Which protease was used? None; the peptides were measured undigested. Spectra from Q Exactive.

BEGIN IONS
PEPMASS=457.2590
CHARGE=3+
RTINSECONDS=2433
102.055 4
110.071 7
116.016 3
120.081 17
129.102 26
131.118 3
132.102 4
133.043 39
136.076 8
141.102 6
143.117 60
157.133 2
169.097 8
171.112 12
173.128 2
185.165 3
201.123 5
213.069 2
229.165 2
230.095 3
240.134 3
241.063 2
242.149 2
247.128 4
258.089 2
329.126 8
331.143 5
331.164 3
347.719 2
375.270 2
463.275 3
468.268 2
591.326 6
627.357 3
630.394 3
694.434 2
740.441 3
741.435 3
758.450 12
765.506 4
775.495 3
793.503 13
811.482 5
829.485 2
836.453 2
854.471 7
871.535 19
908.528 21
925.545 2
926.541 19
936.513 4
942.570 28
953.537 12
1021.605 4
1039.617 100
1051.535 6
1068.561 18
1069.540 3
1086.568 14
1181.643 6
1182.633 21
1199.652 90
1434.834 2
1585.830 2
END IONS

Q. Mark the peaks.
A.
132.102  y1 +L
247.128  y2 +D
630.394  y5 +RKV
758.450  y6 +Q
871.535  y7 +L
942.570  y8 +A
1039.617  y9 +P
1199.652  y10 +C(cam)
171.112  b2 +GL
331.143  b3 +C(cam)
740.441  y6-H2O
925.545  y8-NH3
463.275  y8-NH3++
1021.605  y9-H2O
1181.643  y10-H2O
1182.633  y10-NH3
591.326  y10-H2O++
143.117  a2
141.102  int. PA-CO
169.097  int. PA
230.095  int. C(cam)P-CO
242.149  int. LQ
258.089  int. C(cam)P
329.126  int. C(cam)PA
694.434  int. PALQRK
133.043  immonium C(cam)

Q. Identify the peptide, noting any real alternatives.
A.
  GLC(cam)PALQRKVDL [99%]

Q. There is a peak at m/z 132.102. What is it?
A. The peak at m/z 132.102 is y1: the last residue (L), charge 1+.

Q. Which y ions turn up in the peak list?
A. y1, y2, y5, y6, y7, y8, y9 and y10.